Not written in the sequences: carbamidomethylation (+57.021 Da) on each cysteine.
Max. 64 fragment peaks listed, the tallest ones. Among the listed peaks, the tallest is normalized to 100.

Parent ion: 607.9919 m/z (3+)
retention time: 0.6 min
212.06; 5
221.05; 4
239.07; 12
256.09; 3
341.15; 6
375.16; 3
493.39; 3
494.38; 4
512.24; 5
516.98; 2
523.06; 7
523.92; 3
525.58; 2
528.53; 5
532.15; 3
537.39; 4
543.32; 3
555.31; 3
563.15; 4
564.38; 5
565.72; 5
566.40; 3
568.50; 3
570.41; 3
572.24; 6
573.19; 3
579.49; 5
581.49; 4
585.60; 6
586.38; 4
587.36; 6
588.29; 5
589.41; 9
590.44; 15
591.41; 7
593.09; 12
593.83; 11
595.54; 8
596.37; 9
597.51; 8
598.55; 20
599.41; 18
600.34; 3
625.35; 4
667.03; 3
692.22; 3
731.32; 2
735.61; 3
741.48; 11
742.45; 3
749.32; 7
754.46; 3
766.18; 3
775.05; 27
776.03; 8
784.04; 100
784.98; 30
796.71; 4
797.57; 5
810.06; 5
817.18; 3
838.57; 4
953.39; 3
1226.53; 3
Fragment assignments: 239.07 = b2-NH3, 256.09 = b2, 341.15 = y3, 555.31 = y5, 572.24 = b5-NH3, 589.41 = b5, 667.03 = y13 2+, 692.22 = y6, 731.32 = y7-H2O, 741.48 = b14 2+, 749.32 = y7, 775.05 = y15-H2O 2+, 784.04 = y15 2+, 810.06 = b15 2+, 838.57 = b16 2+
Likeliest peptide: (+26)-TKPHVNVGTIGHVDHGK (highly likely)
Bond coverage: 9 of 16; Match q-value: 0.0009; Residues whose order the peaks leave open: T1-K2, P3-H4, N6-I10, V13-D14

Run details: The digestion used trypsin. Which instrument? LTQ Orbitrap Velos. Fragment tolerance: 0.5 m/z.